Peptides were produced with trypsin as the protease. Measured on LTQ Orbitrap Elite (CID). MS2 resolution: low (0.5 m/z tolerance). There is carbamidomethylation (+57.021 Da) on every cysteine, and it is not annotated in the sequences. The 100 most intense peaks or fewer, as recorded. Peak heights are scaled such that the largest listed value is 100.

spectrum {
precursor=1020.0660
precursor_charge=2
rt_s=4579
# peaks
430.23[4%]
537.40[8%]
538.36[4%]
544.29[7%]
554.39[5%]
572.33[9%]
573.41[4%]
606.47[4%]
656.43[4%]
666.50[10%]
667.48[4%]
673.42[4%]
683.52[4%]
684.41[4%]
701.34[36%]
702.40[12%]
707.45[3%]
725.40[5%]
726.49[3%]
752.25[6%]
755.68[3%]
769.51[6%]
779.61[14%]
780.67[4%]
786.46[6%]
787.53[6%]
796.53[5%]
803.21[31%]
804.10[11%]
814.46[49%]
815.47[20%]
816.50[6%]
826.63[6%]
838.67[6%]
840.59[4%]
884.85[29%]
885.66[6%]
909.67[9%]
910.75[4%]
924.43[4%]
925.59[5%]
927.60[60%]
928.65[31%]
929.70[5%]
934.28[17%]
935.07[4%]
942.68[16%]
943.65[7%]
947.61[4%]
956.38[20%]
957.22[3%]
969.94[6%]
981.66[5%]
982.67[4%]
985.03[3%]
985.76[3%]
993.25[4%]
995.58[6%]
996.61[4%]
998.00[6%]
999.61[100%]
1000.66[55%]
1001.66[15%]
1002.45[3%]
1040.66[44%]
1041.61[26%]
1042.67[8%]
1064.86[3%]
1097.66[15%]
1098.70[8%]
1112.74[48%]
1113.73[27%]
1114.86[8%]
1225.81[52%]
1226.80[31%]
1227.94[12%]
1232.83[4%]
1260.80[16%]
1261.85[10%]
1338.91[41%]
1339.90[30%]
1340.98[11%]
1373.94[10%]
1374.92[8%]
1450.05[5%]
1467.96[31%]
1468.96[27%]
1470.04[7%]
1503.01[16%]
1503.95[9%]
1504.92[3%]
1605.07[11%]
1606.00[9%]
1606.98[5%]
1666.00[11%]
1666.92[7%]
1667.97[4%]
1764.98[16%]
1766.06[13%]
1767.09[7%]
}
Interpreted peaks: 537.40 (y4); 666.50 (y5 +E); 779.61 (y6 +L); 942.68 (y7 +Y); 999.61 (y8 +G); 1112.74 (y9 +I); 1225.81 (y10 +L); 1338.91 (y11 +I); 1467.96 (y12 +E); 1605.07 (y13 +H); 803.21 (y13 2+); 884.85 (y14 2+ +Y); 934.28 (y15 2+ +V); 572.33 (b5); 701.34 (b6 +E); 814.46 (b7 +I); 927.60 (b8 +L); 1040.66 (b9 +I); 1097.66 (b10 +G); 1260.80 (b11 +Y); 1373.94 (b12 +L); 1503.01 (b13 +E); 1666.00 (b14 +Y); 1764.98 (b15 +V); 981.66 (y8-H2O); 554.39 (b5-H2O); 683.52 (b6-H2O); 796.53 (b7-H2O); 909.67 (b8-H2O); 544.29 (a5); 673.42 (a6); 786.46 (a7); 1232.83 (a11); 573.41 (b5 M+1); 667.48 (y5 M+1); 702.40 (b6 M+1); 780.67 (y6 M+1); 815.47 (b7 M+1); 910.75 (b8-H2O M+1); 928.65 (b8 M+1); 943.65 (y7 M+1); 1000.66 (y8 M+1); 1041.61 (b9 M+1); 1098.70 (b10 M+1); 1113.73 (y9 M+1); 1226.80 (y10 M+1); 1261.85 (b11 M+1); 1339.90 (y11 M+1); 1374.92 (b12 M+1); 1468.96 (y12 M+1); 1503.95 (b13 M+1); 1606.00 (y13 M+1); 1666.92 (b14 M+1); 1766.06 (b15 M+1)
Matches:
1. TAVYHEILIGYLEYVKK 99%
Modifications: none
Molecular formula: C98H151N21O26
Intensity explained: 80%
Bonds covered: 14 of 16
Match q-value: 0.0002
Stretches of unproven order: T1-A2